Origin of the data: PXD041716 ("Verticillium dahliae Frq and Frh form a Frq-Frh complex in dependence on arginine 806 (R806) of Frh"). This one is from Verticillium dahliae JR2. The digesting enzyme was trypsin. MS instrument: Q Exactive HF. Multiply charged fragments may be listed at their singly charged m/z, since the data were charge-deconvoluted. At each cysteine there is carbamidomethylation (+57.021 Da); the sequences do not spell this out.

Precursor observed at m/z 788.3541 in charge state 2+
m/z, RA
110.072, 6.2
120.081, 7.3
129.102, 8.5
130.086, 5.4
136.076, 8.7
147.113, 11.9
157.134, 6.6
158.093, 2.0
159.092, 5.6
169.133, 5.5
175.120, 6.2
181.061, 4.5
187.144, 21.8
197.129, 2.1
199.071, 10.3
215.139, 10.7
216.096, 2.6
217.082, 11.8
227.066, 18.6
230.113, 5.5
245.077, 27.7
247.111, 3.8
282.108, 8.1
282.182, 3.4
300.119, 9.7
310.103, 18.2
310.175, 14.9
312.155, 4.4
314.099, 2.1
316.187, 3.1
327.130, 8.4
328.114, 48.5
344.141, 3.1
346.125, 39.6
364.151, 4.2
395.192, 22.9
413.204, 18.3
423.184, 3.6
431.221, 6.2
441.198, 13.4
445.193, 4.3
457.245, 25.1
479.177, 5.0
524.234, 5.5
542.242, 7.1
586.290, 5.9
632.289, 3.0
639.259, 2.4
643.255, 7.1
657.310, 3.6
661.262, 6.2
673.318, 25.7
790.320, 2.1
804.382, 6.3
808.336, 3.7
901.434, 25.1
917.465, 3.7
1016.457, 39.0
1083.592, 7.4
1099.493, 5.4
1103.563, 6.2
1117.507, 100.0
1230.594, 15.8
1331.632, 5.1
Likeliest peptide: EDTITDIDSEFYK - almost certain
Calculated mass: 1574.6988 Da | Mass error: -3.3 ppm | Share of listed intensity explained: 70% | Bonds covered: 10 of 12 | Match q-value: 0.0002 | Residues the ladder does not order: E1-D2, I7-D8
Identified fragments: 120.08 (immonium F), 129.10 (y1-H2O), 130.09 (y1-NH3), 136.08 (immonium Y), 147.11 (y1), 187.14 (internal-TI-CO), 197.13 (internal-TI-H2O), 215.14 (internal-TI), 217.08 (a2), 227.07 (b2-H2O), 245.08 (b2), 310.18 (y2), 316.19 (internal-TIT), 328.11 (b3-H2O), 346.13 (b3), 364.15 (internal-SEF), 441.20 (b4-H2O), 445.19 (internal-TDID), 457.25 (y3), 479.18 (internal-DSEF), 542.24 (b5-H2O), 586.29 (y4), 657.31 (y11-H2O^2), 673.32 (y5), 901.43 (y7), 1016.46 (y8), 1099.49 (y9-H2O), 1117.51 (y9), 1230.59 (y10), 1331.63 (y11)